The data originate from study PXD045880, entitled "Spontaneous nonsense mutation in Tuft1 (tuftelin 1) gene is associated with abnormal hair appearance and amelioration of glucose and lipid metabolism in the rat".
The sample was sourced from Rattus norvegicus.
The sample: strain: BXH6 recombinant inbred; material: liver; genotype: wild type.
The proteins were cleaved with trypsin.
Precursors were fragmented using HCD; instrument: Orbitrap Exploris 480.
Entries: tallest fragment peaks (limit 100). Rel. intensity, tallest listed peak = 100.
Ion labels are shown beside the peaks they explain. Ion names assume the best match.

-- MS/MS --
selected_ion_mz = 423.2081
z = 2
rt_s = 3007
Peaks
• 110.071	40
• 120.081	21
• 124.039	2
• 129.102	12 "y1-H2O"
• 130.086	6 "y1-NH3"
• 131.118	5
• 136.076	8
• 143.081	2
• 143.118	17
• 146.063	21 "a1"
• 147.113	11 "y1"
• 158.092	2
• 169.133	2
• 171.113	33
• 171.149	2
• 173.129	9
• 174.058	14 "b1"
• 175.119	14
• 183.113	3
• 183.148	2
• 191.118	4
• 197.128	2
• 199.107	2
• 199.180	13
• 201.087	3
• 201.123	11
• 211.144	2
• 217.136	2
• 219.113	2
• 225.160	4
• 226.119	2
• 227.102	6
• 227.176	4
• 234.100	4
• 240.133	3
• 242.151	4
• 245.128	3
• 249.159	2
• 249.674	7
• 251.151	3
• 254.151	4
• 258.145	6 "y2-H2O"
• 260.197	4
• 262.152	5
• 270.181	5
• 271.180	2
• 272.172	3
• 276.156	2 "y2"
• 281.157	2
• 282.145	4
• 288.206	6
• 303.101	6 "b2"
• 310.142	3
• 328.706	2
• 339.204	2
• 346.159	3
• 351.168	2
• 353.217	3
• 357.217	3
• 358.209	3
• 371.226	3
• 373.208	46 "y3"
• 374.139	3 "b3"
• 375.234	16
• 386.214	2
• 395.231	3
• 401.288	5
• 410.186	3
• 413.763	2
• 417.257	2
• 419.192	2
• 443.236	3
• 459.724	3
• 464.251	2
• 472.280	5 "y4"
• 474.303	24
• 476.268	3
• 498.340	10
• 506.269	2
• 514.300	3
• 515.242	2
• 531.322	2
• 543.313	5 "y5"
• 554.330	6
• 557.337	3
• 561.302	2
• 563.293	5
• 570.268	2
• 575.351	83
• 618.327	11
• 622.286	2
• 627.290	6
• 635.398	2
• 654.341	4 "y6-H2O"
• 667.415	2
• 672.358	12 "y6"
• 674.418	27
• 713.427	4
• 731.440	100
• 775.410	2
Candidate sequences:
1) [Acetyl]-MEAVPEK | high, 99%
Mods: acetylation on the N-terminus | Calculated monoisotopic mass: 844.4001 Da | Matched intensity: 19% | Backbone bonds with an ion: 6 of 6 | Observed mass: 844.402 Da